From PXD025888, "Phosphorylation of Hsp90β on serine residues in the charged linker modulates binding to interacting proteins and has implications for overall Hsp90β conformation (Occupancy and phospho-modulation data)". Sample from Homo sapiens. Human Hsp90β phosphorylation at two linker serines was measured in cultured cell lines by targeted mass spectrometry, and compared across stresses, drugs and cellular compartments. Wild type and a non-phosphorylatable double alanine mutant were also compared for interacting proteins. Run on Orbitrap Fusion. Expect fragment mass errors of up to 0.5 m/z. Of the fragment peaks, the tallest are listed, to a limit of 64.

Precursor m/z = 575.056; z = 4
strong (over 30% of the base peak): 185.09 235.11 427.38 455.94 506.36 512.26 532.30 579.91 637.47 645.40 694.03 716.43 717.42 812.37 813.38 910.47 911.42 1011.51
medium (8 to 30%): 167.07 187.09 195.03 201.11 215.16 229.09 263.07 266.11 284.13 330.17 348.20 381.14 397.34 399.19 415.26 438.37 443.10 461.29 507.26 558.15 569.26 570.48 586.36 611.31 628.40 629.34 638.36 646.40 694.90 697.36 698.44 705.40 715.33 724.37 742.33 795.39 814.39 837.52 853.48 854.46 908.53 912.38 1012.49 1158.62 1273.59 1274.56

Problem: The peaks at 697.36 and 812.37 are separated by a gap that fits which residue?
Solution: A gap of 115.01 fits aspartate (D), residue mass 115.03.

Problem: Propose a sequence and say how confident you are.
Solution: K(+8.01)FDLGQDVIDFTGHALALYR(+10.01) (confident, 99%)

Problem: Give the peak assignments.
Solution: 185.09 -> y1+, 348.20 -> y2+, 461.29 -> y3+, 532.30 -> y4+, 645.40 -> y5+, 716.43 -> y6+, 853.48 -> y7+, 427.38 -> y7++, 910.47 -> y8+, 1011.51 -> y9+, 506.36 -> y9++, 1158.62 -> y10+, 579.91 -> y10++, 1273.59 -> y11+, 637.47 -> y11++, 694.03 -> y12++, 284.13 -> b2+, 399.19 -> b3+, 512.26 -> b4+, 569.26 -> b5+, 697.36 -> b6+, 812.37 -> b7+, 911.42 -> b8+, 167.07 -> y1-H2O+, 330.17 -> y2-H2O+, 266.11 -> b2-H2O+, 381.14 -> b3-H2O+, 795.39 -> b7-NH3+, 628.40 -> y11-H2O++ or y5-NH3+, 646.40 -> y5+ M+1, 698.44 -> b6+ M+1, 717.42 -> y6+ M+1, 813.38 -> b7+ M+1, 854.46 -> y7+ M+1, 912.38 -> b8+ M+1, 1012.49 -> y9+ M+1, 1274.56 -> y11+ M+1

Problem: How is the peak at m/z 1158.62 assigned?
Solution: Identity of m/z 1158.62: y10+ - the last 10 residues (FTGHALALYR), charge 1+.

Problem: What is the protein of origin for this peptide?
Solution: Rab GDP dissociation inhibitor alpha (GDI1, P31150), residues 174 to 193; the same sequence is also encoded elsewhere (other genes: 1).

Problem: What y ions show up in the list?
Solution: y1, y2, y3, y4, y5, y6, y7, y8, y9, y10, y11 and y12.

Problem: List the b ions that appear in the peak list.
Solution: b2, b3, b4, b5, b6, b7 and b8.